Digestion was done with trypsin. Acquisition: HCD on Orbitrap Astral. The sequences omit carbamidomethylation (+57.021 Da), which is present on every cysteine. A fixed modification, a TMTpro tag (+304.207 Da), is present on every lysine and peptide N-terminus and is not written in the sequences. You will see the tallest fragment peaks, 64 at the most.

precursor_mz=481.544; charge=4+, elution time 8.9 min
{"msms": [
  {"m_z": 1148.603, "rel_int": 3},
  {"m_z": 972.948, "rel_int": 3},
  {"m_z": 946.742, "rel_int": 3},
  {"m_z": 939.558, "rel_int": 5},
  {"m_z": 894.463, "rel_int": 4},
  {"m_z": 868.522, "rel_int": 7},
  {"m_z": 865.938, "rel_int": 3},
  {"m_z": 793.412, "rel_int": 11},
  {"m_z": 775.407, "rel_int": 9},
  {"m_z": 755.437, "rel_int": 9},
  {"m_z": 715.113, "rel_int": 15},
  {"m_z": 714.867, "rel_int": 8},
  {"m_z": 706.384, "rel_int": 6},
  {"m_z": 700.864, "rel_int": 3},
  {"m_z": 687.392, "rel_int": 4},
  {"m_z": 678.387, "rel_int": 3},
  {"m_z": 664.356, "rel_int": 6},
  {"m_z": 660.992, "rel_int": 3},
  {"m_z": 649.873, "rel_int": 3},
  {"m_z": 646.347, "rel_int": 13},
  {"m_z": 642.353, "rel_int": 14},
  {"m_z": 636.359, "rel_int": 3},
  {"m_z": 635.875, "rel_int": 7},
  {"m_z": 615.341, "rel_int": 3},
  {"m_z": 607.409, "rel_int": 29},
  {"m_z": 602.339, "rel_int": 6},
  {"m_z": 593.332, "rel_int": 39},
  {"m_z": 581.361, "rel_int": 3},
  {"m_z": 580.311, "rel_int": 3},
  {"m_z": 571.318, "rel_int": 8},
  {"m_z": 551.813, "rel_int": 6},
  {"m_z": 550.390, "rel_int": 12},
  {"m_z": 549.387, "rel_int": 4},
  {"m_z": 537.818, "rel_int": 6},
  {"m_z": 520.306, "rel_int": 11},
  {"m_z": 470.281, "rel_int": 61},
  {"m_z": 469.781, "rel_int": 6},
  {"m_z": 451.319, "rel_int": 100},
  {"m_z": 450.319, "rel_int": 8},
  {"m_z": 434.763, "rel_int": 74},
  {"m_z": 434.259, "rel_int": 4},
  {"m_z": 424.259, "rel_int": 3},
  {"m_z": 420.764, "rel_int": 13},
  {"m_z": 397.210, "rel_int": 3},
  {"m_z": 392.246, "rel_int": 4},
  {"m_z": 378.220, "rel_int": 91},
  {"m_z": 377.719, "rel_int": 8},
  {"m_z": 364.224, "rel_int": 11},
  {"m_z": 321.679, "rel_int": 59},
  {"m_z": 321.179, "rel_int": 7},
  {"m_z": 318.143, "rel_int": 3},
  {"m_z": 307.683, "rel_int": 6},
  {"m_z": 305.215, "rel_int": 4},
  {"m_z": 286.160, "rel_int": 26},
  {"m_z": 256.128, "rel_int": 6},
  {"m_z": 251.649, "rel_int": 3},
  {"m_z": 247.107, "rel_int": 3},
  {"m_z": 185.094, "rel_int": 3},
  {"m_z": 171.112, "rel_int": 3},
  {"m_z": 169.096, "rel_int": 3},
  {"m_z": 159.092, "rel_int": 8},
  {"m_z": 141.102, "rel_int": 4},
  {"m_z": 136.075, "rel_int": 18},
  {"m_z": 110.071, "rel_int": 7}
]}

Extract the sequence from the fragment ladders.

The 4+ precursor ion, m/z 481.544, has neutral mass 1922.147 Da.

Stepping through the y ions from the C-terminus, beginning from water plus a proton (19.018):
y1 451.319: +432.301 = K(+304.21)
y2 550.390: +99.071 = V
y3 607.409: +57.019 = G
Intact peptide (MH+) less the final y ion: 1315.75 = a gap that this step does not resolve

b series, N-terminal residue first, counted from a proton (1.007):
b1 434.259: +433.252 = E with the terminal +304.21
b2 571.318: +137.059 = H
b3 642.353: +71.035 = A
b4 755.437: +113.084 = L/I
b5 868.522: +113.085 = L/I
b6 939.558: +71.036 = A

b 939.558 plus y 607.409 differs from the neutral mass plus two protons by 377.19 = a gap that this step does not resolve

Putting the steps together: EHALLA[377.19 Da]GVK. This is not a full sequence. L = Leu or Ile.

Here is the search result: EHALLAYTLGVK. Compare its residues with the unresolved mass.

- YTL: calculated 377.195, observed 377.19
The peptide's calculated mass is 1922.149 Da.

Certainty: confident
Interpreted peaks: {"imm H": 110.071, "imm Y": 136.075, "LG internal": 171.112, "b2 2+": 286.160, "tag ion": 305.215, "b3 2+": 321.679, "b4 2+": 378.220, "b1": 434.259, "b5 2+": 434.763, "y1": 451.319, "b6 2+": 470.281, "y2": 550.390, "b7 2+": 551.813, "b2": 571.318, "b8-H2O 2+": 593.332, "b8 2+": 602.339, "y3": 607.409, "b3": 642.353, "b9-H2O 2+": 649.873, "b10-H2O 2+": 678.387, "b10 2+": 687.392, "b4": 755.437, "b5": 868.522, "b6": 939.558}